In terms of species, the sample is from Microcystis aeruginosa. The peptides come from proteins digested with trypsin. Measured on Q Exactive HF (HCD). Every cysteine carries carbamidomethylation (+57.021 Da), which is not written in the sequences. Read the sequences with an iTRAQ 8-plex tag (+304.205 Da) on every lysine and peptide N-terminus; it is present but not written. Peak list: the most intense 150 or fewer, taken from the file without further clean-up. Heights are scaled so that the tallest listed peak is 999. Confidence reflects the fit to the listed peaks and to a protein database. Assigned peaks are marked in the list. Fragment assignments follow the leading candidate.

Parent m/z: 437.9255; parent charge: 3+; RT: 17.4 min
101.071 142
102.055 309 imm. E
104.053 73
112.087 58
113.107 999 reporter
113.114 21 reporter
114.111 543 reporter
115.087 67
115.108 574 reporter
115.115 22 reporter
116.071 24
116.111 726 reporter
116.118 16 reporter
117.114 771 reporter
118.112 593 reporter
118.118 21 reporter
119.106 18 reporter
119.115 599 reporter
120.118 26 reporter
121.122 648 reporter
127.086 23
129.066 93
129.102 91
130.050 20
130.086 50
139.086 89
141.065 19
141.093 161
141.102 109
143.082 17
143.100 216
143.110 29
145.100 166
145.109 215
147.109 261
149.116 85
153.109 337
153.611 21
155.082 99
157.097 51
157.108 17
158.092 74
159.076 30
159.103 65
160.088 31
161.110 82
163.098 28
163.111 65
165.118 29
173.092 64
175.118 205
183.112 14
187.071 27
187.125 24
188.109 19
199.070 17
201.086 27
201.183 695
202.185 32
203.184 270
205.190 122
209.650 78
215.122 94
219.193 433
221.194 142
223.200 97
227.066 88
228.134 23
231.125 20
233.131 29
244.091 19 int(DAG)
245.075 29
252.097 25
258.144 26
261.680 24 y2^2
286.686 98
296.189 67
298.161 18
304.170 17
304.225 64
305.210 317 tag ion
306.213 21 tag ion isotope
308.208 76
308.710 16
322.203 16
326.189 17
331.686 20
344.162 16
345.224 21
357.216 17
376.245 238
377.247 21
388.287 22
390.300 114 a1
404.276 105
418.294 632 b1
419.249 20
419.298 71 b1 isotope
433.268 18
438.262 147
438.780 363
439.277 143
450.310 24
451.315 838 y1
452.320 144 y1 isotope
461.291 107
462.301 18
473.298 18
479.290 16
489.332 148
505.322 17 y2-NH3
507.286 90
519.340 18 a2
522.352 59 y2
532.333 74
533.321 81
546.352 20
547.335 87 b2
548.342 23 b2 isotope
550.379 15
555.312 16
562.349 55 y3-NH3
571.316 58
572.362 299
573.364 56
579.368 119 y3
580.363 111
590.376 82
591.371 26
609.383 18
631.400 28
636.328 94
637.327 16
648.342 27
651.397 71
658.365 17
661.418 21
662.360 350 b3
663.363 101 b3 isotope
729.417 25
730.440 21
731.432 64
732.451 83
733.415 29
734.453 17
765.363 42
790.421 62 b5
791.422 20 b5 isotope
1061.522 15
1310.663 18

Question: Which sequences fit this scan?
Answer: LEDAGAK
Est. probability: 98%

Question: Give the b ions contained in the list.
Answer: b1, b2, b3 and b5.

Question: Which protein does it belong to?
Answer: Large ribosomal subunit protein bL12 (rplL, B3DFA3), residues 120 to 126.

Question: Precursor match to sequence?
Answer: Referenced to the computed m/z of 437.9291, the error is -8.3 ppm.

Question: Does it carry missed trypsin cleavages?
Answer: Missed cleavages: none.